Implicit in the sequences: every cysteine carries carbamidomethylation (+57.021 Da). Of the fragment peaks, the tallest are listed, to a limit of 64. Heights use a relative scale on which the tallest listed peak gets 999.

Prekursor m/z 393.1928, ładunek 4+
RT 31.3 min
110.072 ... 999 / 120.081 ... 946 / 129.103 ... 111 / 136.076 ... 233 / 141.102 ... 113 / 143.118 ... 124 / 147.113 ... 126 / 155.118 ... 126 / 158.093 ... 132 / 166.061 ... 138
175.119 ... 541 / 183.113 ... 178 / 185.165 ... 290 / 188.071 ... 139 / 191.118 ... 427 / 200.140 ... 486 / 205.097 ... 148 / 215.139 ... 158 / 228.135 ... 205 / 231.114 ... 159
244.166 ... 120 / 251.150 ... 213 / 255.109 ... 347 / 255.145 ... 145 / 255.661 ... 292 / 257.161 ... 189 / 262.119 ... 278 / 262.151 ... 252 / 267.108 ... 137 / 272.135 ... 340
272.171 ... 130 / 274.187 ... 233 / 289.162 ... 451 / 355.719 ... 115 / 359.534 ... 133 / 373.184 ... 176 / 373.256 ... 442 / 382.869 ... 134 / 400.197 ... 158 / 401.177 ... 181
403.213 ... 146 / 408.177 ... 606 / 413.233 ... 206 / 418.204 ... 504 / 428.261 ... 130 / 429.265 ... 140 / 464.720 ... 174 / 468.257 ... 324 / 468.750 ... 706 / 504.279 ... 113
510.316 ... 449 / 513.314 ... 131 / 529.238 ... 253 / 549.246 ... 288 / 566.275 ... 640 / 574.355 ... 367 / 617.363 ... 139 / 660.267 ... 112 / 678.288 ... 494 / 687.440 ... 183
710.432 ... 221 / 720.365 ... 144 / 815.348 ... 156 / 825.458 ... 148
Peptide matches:
1. DREQLIHEMENR, high
Matched intensity: 34% | Backbone bonds with an ion: 10 of 11 | Measured neutral mass: 1568.742 Da | Residues the ladder does not order: D1-R2
Fragment matches:
110.072 → imm. H
158.093 → y(1)-NH3
175.119 → y(1)
255.109 → b(2)-NH3
272.135 → b(2)
289.162 → y(2)
373.184 → a(3)
400.197 → y(3)-H2O
401.177 → b(3)
408.177 → y(6) 2+
418.204 → y(3)
464.720 → y(7) 2+
529.238 → b(4)
549.246 → y(4)
678.288 → y(5)
815.348 → y(6)

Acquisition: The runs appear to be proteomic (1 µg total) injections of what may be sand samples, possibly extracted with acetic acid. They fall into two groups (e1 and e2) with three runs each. The sample was digested using trypsin. Tandem mass spectra were obtained by HCD.